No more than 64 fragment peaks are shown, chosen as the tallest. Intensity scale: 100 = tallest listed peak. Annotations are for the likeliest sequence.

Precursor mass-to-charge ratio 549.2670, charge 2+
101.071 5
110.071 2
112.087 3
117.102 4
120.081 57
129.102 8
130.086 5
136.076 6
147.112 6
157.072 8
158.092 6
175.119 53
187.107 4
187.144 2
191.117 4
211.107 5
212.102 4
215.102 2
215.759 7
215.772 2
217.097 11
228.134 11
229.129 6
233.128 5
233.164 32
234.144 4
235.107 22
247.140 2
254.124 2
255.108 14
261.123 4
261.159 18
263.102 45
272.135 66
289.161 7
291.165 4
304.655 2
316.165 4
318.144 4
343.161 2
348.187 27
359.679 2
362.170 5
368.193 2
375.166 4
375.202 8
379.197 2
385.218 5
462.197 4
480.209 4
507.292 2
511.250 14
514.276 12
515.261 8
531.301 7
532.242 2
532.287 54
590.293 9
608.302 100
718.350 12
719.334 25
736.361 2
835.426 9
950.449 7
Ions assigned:
| m/z | ion |
|---|---|
| 101.07 | imm(Q) |
| 120.08 | imm(F) |
| 129.10 | y1-18 |
| 130.09 | y1-17 |
| 136.08 | imm(Y) |
| 147.11 | y1 |
| 187.11 | int(DV-28) |
| 215.10 | int(DV) |
| 228.13 | int(VQ) |
| 233.13 | int(PY-28) |
| 234.14 | y2 |
| 235.11 | a2 |
| 261.12 | int(PY) |
| 263.10 | b2 |
| 291.17 | y3 |
| 304.66 | y6^2 |
| 318.14 | int(PYG) |
| 343.16 | int(DVQ) |
| 348.19 | y4 |
| 359.68 | y7-18^2 |
| 362.17 | b3 |
| 375.17 | int(PYGG) |
| 462.20 | int(PYGGS) |
| 511.25 | y5 |
| 590.29 | y6-18 |
| 608.30 | y6 |
| 718.35 | y7-18 |
| 719.33 | y7-17 |
| 736.36 | y7 |
| 835.43 | y8 |
| 950.45 | y9 |
Putative peptide: FDVQPYGGSK
Match probability: 99%
Lower-ranked matches: none found
Modified residues: none; Formula: C50H72N12O16; Monoisotopic mass: 1096.5189 Da; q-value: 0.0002

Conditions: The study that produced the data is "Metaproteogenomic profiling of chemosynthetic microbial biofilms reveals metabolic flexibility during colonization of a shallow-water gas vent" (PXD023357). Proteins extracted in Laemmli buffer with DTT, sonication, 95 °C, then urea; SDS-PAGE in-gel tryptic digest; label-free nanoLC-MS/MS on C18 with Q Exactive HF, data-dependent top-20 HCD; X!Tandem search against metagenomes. The sample: organism: microbial mat metagenome (Epsilon- and Gammaproteobacteria); material: filamentous microbial biofilm; setting: shallow-water marine gas vent, about 3 m depth; extract: total protein, Laemmli buffer and urea, in-gel trypsin digest; method: label-free nanoLC-MS/MS, C18, Q Exactive HF, data-dependent acquisition. The peptides come from proteins digested with trypsin.